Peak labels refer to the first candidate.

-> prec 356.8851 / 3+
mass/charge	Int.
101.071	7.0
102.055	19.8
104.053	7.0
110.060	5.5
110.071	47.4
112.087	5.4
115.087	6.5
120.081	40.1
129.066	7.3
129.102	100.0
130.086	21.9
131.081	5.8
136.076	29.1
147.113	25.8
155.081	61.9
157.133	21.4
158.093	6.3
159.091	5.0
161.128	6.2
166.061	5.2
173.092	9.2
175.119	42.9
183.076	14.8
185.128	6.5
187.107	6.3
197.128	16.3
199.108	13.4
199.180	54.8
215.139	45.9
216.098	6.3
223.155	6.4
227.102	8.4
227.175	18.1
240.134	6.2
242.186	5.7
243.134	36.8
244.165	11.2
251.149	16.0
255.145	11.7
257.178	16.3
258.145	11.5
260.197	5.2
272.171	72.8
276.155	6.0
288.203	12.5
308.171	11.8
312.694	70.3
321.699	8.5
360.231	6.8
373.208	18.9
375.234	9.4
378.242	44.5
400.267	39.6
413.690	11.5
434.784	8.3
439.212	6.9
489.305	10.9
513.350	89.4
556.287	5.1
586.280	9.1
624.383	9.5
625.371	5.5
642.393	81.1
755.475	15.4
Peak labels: y1 (175.119), y2 (272.171), y3 (400.267), y4 (513.350), y4^2 (257.178), y5 (642.393), y5^2 (321.699), y6 (755.475), y6^2 (378.242), y7^2 (434.784), y1-NH3 (158.093), y2-NH3 (255.145), y5-H2O (624.383), y5-NH3 (625.371), y5-H2O^2 (312.694), b2-H2O (183.076), a1 (102.055), a2 (173.092), internal-AL-CO (157.133), internal-AL (185.128), internal-LL-CO (199.180), internal-LE-CO (215.139), internal-LL (227.175), internal-IK (242.186), internal-LE (243.134), R-NH3 immonium (112.087)
Suggested sequence: EALLEIKPR
Estimated confidence: 99%
Chemical formula: C48H85N13O14
Calculated mass: 1067.6339 Da
Precursor mass error: -0.4 ppm
Share of listed intensity explained: 56%
Cleavages seen: 7 of 8
Source protein: Dolichyl-diphosphooligosaccharide--protein glycosyltransferase subunit 1 (NCU02541, Q7SHS3)
Residues: 338-346
Organism: Neurospora crassa
Measured neutral mass: 1067.633 Da
Stretches of unproven order: E1-A2

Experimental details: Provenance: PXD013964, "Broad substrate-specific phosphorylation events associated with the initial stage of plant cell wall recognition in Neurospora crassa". The sample was sourced from Neurospora crassa. The sample: strain: FGSC 2489; genotype: wild type; medium: Vogel's salts, pre-grown on 2% sucrose; treatment: glucomannodextrins; dose: 2 mM; time: 2 minute. The protease used was trypsin. The mass spectrometer used for acquisition was Q Exactive.